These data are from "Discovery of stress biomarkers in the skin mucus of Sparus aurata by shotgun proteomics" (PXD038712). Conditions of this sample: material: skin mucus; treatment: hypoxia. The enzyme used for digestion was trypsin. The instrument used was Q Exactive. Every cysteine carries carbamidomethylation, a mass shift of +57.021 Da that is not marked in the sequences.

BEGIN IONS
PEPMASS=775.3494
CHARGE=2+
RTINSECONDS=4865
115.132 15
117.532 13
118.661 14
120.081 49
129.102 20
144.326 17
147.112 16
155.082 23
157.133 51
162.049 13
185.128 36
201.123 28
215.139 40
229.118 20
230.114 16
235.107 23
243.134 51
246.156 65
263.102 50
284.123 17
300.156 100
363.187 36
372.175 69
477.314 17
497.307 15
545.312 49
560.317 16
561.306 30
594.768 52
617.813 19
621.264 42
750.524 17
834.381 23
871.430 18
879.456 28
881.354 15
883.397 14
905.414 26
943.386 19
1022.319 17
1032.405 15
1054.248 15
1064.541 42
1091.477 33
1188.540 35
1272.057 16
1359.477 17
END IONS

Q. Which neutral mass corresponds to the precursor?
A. 1548.684 Da, where the mass equals 2 times (m/z − 1.00728).

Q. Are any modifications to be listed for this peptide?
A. None.

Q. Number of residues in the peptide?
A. Its length is 14 residues.

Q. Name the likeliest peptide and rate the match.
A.
1. FDVPGEANVEMDAR, 99%

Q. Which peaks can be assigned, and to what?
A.
ion	m/z
y2 +AR	246.156
y5 +EMD	621.264
y7 +NV	834.381
y8 +A	905.414
y10 +GE	1091.477
y11 +P	1188.540
y11^2	594.768
b2 +FD	263.102
a2	235.107
int. PGE	284.123
immonium F	120.081

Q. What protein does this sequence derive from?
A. IQ motif containing GTPase activating protein 1 (IQGAP1, A0A671W2W0), residues 1447 to 1460.

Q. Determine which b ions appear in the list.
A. b2.